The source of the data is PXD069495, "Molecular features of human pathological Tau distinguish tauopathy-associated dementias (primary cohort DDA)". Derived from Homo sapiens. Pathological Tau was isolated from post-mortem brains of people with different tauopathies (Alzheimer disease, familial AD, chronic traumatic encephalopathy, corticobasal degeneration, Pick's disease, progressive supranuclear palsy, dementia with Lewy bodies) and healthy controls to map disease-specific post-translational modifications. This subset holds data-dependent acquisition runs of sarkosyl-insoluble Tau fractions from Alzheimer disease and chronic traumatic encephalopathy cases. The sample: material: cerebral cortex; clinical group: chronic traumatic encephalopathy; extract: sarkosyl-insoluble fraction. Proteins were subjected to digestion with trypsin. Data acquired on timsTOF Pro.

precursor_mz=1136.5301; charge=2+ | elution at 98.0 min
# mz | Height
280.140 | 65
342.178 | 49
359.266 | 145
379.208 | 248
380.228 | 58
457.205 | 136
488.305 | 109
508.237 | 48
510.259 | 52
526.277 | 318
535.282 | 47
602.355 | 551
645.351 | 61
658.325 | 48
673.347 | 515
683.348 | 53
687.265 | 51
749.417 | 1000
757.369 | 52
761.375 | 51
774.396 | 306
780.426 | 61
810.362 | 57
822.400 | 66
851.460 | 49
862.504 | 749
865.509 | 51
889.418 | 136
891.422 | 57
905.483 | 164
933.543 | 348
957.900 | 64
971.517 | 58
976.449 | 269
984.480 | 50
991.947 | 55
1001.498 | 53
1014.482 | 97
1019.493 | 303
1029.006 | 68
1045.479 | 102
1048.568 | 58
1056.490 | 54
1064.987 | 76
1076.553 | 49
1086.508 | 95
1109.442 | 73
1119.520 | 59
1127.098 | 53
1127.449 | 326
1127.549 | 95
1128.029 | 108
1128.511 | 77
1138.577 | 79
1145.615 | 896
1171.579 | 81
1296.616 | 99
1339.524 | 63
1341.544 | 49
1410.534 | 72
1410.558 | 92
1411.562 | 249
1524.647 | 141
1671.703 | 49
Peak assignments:
- 359.266: y3+ +LVK
- 488.305: y4+ +E
- 602.355: y5+ +N
- 749.417: y6+ +F
- 862.504: y7+ +L
- 933.543: y8+ +A
- 1048.568: y9+ +D
- 1145.615: y10+ +P
- 1296.616: y11+ +C(+47.98)
- 280.140: b3+ +AAH
- 379.208: b4+ +V
- 526.277: b5+ +F
- 673.347: b6+ +F
- 774.396: b7+ +T
- 889.418: b8+ +D
- 976.449: b9+ +S
- 1127.449: b10+ +C(+47.98)
- 1339.524: b12+ +PD
- 1410.558: b13+ +A
- 1056.490: y18-H2O++
- 1109.442: b10-H2O+
- 645.351: a6+
- 1128.029: precursor-NH3++
Match: AAHVFFTDSC(+47.98)PDALFNELVK
Assignment confidence: 90%
Mods: trioxidation on C10
Calculated mass: 2271.0518 Da
Intensity explained: 67%
Bonds covered: 15 of 19
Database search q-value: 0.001
Neutral mass: 2271.046 Da